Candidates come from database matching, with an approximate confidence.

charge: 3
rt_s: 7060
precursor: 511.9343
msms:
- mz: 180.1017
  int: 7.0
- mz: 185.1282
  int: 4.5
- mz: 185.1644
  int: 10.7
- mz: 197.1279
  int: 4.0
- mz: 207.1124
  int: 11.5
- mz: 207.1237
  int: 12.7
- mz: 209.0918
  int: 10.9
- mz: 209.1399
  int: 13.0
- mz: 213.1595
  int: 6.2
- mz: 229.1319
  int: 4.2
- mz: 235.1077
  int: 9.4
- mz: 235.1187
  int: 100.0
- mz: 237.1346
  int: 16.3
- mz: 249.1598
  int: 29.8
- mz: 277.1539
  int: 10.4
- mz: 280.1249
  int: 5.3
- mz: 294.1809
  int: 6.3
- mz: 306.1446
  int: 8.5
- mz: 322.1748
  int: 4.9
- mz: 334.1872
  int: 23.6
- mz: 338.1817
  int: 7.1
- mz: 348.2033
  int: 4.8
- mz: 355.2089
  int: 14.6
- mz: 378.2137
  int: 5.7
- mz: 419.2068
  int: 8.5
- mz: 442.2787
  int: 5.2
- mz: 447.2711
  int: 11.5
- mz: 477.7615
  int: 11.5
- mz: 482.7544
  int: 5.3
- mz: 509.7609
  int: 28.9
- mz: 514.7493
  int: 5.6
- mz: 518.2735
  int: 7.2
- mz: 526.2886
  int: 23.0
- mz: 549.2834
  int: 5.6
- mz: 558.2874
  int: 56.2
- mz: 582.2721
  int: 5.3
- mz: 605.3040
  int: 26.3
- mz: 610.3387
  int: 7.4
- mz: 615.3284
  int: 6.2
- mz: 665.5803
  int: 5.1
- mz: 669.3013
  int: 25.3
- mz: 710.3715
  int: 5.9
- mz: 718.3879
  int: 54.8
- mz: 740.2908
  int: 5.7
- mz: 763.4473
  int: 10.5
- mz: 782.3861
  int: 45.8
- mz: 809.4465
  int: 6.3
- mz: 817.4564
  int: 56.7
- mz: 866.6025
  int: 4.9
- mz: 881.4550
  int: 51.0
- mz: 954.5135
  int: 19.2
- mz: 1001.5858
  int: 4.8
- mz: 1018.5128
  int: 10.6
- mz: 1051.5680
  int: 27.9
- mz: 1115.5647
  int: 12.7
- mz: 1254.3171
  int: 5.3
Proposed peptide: AAYLPHVLSYPM(+15.99)R - 99%
PTMs: oxidation on M12
Calculated mass: 1532.7810 Da
Error: +0.1 ppm
Matched intensity: 51%
Bond coverage: 8 of 12
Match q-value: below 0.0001
Species: Chlorobaculum tepidum
Observed mass: 1532.781 Da
Residues the ladder does not order: A1-Y3, P11-R13
Ion assignments:
817.4564  y7-CH4SO
718.3879  y6-CH4SO
881.4550  y7
782.3861  y6
509.7609  y8++
1051.5680  y9-CH4SO
605.3040  y5-CH4SO
669.3013  y5
334.1872  internal PHV
954.5135  y8-CH4SO
355.2089  y3-CH4SO
1115.5647  y9
447.2711  internal LPHV
477.7615  y8-CH4SO++
1018.5128  y8
419.2068  y3
306.1446  b3
518.2735  y4-CH4SO
582.2721  y4
348.2033  internal LPH

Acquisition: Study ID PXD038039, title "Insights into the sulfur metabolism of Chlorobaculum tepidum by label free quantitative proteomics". The material is from Chlorobaculum tepidum TLS. Conditions of this sample: material: whole cell lysate; time: 20 hours post incubation. enzyme=trypsin. Precursors were fragmented using HCD.